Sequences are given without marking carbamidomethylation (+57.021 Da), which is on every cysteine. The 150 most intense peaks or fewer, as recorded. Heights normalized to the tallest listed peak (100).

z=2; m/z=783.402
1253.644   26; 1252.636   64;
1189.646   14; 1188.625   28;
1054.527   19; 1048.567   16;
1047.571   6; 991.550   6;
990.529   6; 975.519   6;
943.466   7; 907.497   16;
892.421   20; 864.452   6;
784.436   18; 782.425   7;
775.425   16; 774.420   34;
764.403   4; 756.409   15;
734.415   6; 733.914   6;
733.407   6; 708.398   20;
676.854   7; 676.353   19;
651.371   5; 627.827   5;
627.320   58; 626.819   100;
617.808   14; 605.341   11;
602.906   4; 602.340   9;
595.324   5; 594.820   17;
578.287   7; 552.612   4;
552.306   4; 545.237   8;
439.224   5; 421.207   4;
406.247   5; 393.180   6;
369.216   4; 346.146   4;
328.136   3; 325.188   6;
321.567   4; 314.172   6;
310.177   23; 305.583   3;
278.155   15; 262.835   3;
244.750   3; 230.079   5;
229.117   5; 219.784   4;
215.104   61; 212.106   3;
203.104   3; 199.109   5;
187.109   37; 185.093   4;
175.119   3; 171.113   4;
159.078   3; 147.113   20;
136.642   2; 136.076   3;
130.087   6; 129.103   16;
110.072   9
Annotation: 147.113 y1 +K, 310.177 y2 +Y, 439.224 y3 +E, 552.306 y4 +L, 651.371 y5 +V, 708.398 y6 +G, 907.497 y8 +AQ, 1054.527 y9 +M(+15.99), 578.287 y10 2+ +T, 1252.636 y11 +P, 626.819 y11 2+, 676.353 y12 2+ +V, 215.104 b2 +DV, 314.172 b3 +V, 129.103 y1-H2O, 130.087 y1-NH3, 421.207 y3-H2O, 990.529 y9-CH4SO, 1188.625 y11-CH4SO, 594.820 y11-CH4SO 2+, 617.808 y11-H2O 2+, 187.109 a2, 171.113 int. PT-CO, 199.109 int. PT, 328.136 int. PTM(+15.99)-H2O, 346.146 int. PTM(+15.99), 545.237 int. PTM(+15.99)AQ, 136.076 imm(Y), 595.324 y11-CH4SO 2+ isotope, 627.320 y11 2+ isotope, 627.827 y11 2+ 2nd isotope, 676.854 y12 2+ isotope, 1253.644 y11 isotope
Proposed peptide: DVVPTM(+15.99)AQGVLEYK
P(correct): 50%
Also possible: DVVPTM(+15.99)AQGVIEYK 50%
The sequence fits with Ile and with Leu.
Measured neutral mass: 1564.789 Da

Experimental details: The sample material stems from Homo sapiens. Frag. method: HCD.